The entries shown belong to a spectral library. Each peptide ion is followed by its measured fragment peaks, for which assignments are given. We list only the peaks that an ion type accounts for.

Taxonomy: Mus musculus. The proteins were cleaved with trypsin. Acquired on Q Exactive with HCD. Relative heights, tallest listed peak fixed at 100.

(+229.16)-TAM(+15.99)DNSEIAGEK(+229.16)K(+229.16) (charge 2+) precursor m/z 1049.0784
  230.171 61 (intact tag)
  303.224 11 (a1)
  331.218 23 (b1)
  374.261 3 (a2)
  376.276 18 (y1)
  384.244 5 (b2-H2O)
  402.256 16 (b2)
  485.293 12 (b3-CH4SO)
  600.320 45 (b4-CH4SO)
  616.885 2 (y7++)
  664.317 5 (b4)
  714.360 3 (b5-CH4SO)
  717.421 7 (y9++)
  717.920 8 (y9++ iso1)
  733.535 20 (y2)
  862.577 3 (y3)
  919.600 19 (y4)
  930.433 15 (b7-CH4SO)
  990.635 19 (y5)
  994.428 3 (b7)
  1017.079 100 (precursor-CH4SO++)
  1043.520 10 (b8-CH4SO)
  1103.721 11 (y6)
  1114.555 7 (b9-CH4SO)
  1319.795 2 (y8)
  1433.839 14 (y9)
  1548.865 2 (y10)
  1631.897 2 (y11-CH4SO)
ID confidence: almost certain